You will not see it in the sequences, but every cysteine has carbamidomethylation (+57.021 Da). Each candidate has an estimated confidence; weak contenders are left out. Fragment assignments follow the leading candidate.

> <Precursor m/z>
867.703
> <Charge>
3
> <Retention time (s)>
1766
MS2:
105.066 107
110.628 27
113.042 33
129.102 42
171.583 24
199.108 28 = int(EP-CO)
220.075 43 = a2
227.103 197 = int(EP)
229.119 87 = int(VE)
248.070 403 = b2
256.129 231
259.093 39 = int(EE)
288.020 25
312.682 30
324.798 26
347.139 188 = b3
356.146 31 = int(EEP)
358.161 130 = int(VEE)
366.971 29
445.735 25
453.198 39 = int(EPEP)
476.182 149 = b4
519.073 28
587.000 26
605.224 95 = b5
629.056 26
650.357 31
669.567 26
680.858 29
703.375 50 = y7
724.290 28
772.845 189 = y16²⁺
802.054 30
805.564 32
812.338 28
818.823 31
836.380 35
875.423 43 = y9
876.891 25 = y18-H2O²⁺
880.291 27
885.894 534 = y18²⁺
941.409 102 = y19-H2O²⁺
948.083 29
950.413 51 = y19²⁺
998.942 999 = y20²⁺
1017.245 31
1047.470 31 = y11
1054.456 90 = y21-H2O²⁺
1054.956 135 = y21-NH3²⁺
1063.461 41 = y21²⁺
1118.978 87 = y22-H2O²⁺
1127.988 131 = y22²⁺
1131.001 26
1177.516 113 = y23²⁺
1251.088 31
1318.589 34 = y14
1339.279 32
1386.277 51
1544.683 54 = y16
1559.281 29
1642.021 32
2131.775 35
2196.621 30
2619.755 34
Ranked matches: {"SCVEEPEPEPEAAEGDGDKKGNAEG": 0.90}
Modifications: only the fixed ones | Formula: C104H161N29O47S | Monoisotopic mass: 2600.0820 Da | Cleavages seen: 11 of 24 | Protein: Hepatoma-derived growth factor (HDGF, P51858) | Location: 107-131 | Residues the ladder does not order: S1-C2, P8-E9, P10-E11, A12-E14, G15-D16, G17-D18, K19-G25

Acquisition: Sample origin: Homo sapiens. Recorded for this sample: strain: SH-SY5Y; material: cells; genotype: tetracycline-inducible TrkA expression, induced; treatment: NGF, unstimulated control (SILAC mix); method: Q Exactive, triple SILAC labelling; extract: phosphopeptides, SCX fractionation and TiO2 enrichment; silac time points: 0, 10, 45 min; fraction: SCX S07_S08. These are HCD spectra.